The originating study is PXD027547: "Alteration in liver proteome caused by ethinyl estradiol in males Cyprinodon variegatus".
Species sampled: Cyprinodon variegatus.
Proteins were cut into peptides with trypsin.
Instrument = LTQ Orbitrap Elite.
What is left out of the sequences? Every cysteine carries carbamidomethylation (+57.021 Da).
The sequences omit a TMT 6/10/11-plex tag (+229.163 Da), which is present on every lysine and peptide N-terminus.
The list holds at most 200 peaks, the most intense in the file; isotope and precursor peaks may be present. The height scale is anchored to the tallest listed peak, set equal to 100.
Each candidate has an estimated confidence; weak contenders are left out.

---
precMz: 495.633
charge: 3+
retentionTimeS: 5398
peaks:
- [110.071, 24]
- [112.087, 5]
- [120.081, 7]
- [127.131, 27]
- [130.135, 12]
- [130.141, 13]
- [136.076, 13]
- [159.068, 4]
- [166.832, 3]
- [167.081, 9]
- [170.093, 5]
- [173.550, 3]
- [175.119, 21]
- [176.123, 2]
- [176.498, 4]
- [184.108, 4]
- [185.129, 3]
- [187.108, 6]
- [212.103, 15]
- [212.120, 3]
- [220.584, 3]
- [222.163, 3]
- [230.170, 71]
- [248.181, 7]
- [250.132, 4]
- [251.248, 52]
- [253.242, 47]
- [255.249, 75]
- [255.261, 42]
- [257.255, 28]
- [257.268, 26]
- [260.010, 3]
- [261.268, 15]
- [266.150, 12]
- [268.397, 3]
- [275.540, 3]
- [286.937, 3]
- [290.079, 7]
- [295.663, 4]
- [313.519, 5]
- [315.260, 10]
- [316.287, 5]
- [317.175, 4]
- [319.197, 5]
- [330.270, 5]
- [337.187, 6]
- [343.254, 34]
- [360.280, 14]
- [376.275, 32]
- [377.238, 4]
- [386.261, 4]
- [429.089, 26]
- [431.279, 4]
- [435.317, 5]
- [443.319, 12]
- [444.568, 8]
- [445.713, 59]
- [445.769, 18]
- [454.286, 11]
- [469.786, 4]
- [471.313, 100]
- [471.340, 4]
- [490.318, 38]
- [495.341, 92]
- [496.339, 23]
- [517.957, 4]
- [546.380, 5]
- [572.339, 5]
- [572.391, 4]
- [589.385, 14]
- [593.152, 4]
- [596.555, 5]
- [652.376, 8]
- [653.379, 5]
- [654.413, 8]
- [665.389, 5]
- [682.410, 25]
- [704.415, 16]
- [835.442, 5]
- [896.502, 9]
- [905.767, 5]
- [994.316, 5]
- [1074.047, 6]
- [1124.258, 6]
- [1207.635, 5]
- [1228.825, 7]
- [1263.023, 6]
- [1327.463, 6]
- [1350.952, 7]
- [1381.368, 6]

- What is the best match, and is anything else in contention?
  LQPNVDVNK
ID confidence: secure

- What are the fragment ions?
  127.131 reporter; 130.135 reporter; 130.141 reporter; 230.170 intact tag; 315.260 a1; 343.254 b1; 376.275 y1; 443.319 a2; 454.286 b2-NH3; 471.313 b2; 490.318 y2; 589.385 y3; 654.413 a4; 665.389 b4-NH3; 682.410 b4; 704.415 y4; 896.502 b6

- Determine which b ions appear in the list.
  b1, b2, b4 and b6.

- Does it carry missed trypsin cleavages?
  No missed sites.

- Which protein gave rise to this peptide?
  Uroporphyrinogen decarboxylase (A0A3Q2CIS0), residues 63 to 71.